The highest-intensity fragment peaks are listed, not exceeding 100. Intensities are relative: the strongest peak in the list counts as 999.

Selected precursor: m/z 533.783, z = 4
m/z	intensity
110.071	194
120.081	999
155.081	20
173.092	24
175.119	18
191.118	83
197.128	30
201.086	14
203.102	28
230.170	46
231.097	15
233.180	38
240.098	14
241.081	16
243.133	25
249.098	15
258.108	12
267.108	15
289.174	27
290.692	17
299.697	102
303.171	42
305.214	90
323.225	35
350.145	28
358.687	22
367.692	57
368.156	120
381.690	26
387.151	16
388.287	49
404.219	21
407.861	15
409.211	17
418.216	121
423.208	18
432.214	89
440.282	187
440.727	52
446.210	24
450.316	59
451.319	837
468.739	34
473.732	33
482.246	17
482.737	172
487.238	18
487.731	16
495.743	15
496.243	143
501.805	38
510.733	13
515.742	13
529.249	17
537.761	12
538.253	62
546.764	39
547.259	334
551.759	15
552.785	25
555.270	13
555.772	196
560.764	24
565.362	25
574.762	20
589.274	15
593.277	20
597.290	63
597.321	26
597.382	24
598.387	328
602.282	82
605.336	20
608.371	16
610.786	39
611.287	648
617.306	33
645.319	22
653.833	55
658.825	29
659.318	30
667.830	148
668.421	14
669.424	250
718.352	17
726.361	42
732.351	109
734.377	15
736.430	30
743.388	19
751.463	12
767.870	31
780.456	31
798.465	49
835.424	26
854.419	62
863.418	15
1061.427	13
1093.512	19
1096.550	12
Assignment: [TMTpro]-TEHYEEQIEAFK[TMTpro] (0.99)
Monoisotopic mass: 2131.1083 Da
Cleavages seen: 8 of 11
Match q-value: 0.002
Source protein: Complement component C9 (C9, P02748)
Protein positions: 214-225
Protein's organism: Homo sapiens
Observed mass: 2131.103 Da
Residues the ladder does not order: T1-Y4
Assigned peaks: 120.081 (imm(F)), 451.319 (y1+), 611.287 (b7++), 547.259 (b6++), 598.387 (y2+), 669.424 (y3+), 110.071 (imm(H)), 482.737 (b5++), 667.830 (b8++), 418.216 (b4++), 732.351 (b9++), 299.697 (y2++), 305.214 (cleaved tag), 602.282 (b7-H2O++), 538.253 (b6-H2O++), 798.465 (y4+), 473.732 (b5-H2O++), 767.870 (b10++), 780.456 (y4-H2O+), 659.318 (b8-NH3++), 658.825 (b8-H2O++), 835.424 (b4+), 243.133 (internal IE), 173.092 (internal EA-CO), 1093.512 (b6+), 409.211 (b4-H2O++), 387.151 (internal EEQ), 267.108 (internal EH), 249.098 (internal EH-H2O), 201.086 (internal EA), 240.098 (internal EQ-H2O), 258.108 (internal EQ)

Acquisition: The sample was taken from Homo sapiens. Proteins were proteolysed with trypsin. Spectra from Orbitrap Exploris 480, fragmentation method HCD.